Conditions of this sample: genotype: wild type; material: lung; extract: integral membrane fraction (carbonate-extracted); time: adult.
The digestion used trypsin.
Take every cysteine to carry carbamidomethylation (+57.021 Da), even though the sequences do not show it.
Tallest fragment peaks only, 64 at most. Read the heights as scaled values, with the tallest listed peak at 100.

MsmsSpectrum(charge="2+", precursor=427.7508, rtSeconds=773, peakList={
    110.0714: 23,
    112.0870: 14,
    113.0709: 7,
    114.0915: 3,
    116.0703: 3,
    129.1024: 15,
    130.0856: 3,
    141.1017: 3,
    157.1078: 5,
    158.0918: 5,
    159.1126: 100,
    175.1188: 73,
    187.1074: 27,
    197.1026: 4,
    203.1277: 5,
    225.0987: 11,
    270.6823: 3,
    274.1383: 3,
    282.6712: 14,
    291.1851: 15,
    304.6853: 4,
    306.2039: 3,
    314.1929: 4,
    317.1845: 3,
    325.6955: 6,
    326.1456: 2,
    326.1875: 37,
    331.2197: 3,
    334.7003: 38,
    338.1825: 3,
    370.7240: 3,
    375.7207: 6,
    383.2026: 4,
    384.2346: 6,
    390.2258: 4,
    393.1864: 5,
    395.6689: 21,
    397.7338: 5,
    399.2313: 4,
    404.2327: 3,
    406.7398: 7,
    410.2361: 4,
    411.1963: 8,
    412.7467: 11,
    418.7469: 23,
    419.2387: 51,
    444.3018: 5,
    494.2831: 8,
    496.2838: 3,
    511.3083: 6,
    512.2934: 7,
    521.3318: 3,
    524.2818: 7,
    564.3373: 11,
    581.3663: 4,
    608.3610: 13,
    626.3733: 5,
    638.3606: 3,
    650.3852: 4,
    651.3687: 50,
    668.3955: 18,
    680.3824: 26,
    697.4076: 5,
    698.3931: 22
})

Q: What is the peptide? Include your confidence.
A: SVSHLRR
Match confidence: firm

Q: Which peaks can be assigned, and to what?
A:
  175.12 y1+
  331.22 y2+
  444.30 y3+
  581.37 y4+
  291.19 y4++
  668.40 y5+
  334.70 y5++
  384.23 y6++
  187.11 b2+
  274.14 b3+
  411.20 b4+
  524.28 b5+
  680.38 b6+
  157.11 y1-H2O+
  158.09 y1-NH3+
  314.19 y2-NH3+
  564.34 y4-NH3+
  282.67 y4-NH3++
  650.39 y5-H2O+
  651.37 y5-NH3+
  325.70 y5-H2O++
  326.19 y5-NH3++
  375.72 y6-NH3++
  393.19 b4-H2O+
  159.11 a2+
  383.20 a4+
  496.28 a5+
  418.75 p-H2O++
  419.24 p-NH3++
  197.10 internal-SH-CO
  225.10 internal-SH
  338.18 internal-SHL
  494.28 internal-SHLR
  110.07 Imm-H
  112.09 Imm-R-NH3

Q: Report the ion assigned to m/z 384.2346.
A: The peak at m/z 384.2346 is assigned to y6++, which represents the last 6 residues (VSHLRR), charge 2+.

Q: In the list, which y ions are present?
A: y1, y2, y3, y4, y5 and y6.